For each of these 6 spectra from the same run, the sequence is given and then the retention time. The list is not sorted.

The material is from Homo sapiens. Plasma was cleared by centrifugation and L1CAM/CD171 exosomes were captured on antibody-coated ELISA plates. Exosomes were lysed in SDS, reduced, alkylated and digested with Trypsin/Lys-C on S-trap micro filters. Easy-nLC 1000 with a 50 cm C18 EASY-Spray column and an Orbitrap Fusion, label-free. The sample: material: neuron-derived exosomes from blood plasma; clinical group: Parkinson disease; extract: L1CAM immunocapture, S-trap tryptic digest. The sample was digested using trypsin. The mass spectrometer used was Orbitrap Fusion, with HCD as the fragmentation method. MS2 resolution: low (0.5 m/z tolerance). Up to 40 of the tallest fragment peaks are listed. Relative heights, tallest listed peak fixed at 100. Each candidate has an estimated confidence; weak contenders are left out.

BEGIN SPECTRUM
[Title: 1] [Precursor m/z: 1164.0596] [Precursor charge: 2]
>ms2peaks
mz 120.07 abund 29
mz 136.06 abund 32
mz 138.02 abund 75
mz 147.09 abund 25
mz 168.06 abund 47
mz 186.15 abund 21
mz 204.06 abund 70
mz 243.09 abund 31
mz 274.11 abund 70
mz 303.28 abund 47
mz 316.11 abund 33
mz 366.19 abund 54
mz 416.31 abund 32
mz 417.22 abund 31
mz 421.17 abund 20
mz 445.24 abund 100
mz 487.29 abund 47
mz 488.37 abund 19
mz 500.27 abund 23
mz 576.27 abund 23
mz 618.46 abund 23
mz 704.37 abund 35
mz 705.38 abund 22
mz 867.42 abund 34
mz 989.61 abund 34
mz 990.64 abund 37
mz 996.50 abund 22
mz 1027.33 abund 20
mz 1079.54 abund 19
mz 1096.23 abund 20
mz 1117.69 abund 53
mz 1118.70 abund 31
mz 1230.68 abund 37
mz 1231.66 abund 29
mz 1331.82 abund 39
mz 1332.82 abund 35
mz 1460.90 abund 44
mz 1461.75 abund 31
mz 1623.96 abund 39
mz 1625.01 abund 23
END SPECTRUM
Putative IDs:
* SDLEMQYETLQEELMALK[+27.9949]K 0.90
Peak annotations: immonium Y 136.06; y1 147.09; b2-NH3 186.15; y2 303.28; b3 316.11; y3 416.31; b4 445.24; y4 487.29; y4 13C 488.37; b5 576.27; y5 618.46; b6 704.37; b7 867.42; y8 989.61; b8 996.50; b9-H2O 1079.54; y9 1117.69; y9 13C 1118.70; y10 1230.68; y10 13C 1231.66; y11 1331.82; y11 13C 1332.82; y12 1460.90; y12 13C 1461.75; y13 1623.96; y13 13C 1625.01
Retention time: 128.9 min

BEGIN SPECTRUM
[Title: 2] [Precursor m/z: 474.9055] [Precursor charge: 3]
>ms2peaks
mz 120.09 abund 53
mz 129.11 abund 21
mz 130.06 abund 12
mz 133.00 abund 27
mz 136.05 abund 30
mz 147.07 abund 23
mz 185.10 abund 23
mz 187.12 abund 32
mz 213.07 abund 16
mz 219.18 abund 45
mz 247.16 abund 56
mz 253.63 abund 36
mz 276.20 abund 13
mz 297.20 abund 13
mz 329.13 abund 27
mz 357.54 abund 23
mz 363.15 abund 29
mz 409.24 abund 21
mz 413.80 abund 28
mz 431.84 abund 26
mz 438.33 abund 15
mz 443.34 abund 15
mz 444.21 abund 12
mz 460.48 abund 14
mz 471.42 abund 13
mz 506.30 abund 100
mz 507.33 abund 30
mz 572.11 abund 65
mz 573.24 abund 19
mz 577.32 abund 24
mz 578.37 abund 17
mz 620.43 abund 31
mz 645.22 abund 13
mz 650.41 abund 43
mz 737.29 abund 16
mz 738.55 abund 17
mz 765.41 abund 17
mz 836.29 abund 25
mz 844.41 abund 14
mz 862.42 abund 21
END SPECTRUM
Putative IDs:
* VFVTNPDGSPAYR 0.99
Peak annotations: immonium F 120.09; immonium Y 136.05; a2 219.18; b2 247.16; y4++ 253.63; y5++ 297.20; y3 409.24; y8++ 431.84; y4 506.30; y4 13C 507.33; y6 650.41; y7 765.41; y8-H2O 844.41; y8 862.42
Retention time: 69.1 min

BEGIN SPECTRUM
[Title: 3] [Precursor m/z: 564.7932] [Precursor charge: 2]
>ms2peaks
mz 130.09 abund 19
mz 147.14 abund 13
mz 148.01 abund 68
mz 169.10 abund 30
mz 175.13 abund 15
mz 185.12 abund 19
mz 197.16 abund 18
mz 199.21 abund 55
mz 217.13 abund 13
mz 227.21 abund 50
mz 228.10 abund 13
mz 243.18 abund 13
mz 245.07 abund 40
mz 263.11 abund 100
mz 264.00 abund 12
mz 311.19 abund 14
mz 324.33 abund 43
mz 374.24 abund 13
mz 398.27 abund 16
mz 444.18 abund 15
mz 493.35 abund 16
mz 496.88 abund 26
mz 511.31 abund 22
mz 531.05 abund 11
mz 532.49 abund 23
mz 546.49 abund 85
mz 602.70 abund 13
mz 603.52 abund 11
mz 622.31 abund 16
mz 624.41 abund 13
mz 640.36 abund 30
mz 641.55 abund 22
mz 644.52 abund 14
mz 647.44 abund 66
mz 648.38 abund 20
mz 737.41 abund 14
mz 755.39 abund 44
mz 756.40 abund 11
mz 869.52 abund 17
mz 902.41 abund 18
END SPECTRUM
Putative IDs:
* LLPVGGSLEDE 0.99
Peak annotations: y1-H2O 130.09; y1 148.01; a2 199.21; b2 227.21; y2 263.11; b3 324.33; b7 624.41; b8 737.41; y9 902.41
Retention time: 100.8 min

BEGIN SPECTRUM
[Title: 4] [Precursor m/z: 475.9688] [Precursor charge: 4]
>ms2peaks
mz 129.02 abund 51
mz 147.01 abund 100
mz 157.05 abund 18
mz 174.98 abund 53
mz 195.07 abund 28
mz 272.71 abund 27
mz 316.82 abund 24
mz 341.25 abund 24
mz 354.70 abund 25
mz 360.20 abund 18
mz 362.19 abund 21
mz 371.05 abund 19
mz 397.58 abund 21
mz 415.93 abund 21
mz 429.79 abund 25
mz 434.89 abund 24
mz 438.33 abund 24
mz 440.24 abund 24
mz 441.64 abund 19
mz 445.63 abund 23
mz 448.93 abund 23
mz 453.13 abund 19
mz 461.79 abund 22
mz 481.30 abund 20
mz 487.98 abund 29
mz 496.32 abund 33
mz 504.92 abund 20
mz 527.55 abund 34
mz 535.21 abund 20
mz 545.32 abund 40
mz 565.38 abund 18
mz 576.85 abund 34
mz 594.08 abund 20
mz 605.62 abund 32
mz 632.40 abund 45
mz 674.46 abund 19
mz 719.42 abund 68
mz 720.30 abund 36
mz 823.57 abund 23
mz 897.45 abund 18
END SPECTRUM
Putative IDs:
* SSSNGPHGSVSGQSSGFGHK 0.99
Peak annotations: y1 or a2 147.01; b2-H2O 157.05; b2 174.98; y6++ 316.82; y3 341.25; y7++ 360.20; y10++ 496.32; b12++ 527.55; y5 545.32; y19+++ 605.62; y6 632.40; y7 719.42; y7 13C 720.30
Retention time: 18.5 min

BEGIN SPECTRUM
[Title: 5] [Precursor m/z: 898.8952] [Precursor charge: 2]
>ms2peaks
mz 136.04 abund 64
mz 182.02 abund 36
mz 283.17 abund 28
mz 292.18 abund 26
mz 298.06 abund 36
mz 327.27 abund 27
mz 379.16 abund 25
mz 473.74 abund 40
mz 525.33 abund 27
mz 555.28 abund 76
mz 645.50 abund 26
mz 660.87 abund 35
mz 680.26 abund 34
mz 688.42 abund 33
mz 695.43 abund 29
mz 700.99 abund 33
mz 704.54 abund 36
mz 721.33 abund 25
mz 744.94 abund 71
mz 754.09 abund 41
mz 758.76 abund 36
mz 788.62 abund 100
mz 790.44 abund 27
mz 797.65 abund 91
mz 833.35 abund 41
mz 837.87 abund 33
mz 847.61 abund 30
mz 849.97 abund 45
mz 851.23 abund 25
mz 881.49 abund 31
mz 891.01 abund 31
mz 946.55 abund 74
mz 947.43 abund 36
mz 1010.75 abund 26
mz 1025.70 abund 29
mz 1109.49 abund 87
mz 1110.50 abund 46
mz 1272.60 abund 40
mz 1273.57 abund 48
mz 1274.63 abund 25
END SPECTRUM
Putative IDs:
* C[+57.0215]HAGHLNGVYYQGGTY 0.99
Peak annotations: immonium Y 136.04; y1 182.02; y2 283.17; b2 298.06; y4-H2O 379.16; b9++ 473.74; y5 525.33; b10++ 555.28; y6 688.42; b12++ 700.99; b7 790.44; y7 851.23; b9 946.55; b9 13C 947.43; b10 1109.49; b10 13C 1110.50; b11 1272.60
Retention time: 60.1 min

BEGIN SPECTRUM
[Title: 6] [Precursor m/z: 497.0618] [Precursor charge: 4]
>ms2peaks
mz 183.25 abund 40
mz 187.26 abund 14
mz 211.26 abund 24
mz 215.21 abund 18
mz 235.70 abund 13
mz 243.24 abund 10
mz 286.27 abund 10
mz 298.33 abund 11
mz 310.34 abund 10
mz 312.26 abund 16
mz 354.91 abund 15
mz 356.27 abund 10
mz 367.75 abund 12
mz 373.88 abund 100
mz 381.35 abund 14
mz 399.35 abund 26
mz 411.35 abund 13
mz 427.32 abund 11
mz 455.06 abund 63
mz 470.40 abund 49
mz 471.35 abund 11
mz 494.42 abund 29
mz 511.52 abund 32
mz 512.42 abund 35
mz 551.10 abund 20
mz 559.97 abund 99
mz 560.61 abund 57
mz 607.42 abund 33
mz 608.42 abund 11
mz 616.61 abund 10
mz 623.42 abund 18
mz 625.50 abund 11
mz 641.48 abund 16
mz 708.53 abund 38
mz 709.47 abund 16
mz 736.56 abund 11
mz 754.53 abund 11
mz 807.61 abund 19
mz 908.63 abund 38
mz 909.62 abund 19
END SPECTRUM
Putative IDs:
* ITIALLEIPLTVTHPVVR 0.99
Peak annotations: a2 or y3++ 187.26; b2 215.21; y4++ 235.70; b3-H2O 310.34; y6++ 354.91; y3-NH3 356.27; y10+++ 373.88; b4-H2O 381.35; b4 399.35; y11+++ 411.35; y4 470.40; y4 13C 471.35; b5-H2O 494.42; y9++ 511.52; b5 512.42; y10-H2O++ 551.10; y10++ 559.97; y5 607.42; y5 13C 608.42; y11++ 616.61; b6 625.50; y6 708.53; y6 13C 709.47; b7-H2O 736.56; b7 754.53; y7 807.61; y8 908.63; y8 13C 909.62
Retention time: 122.9 min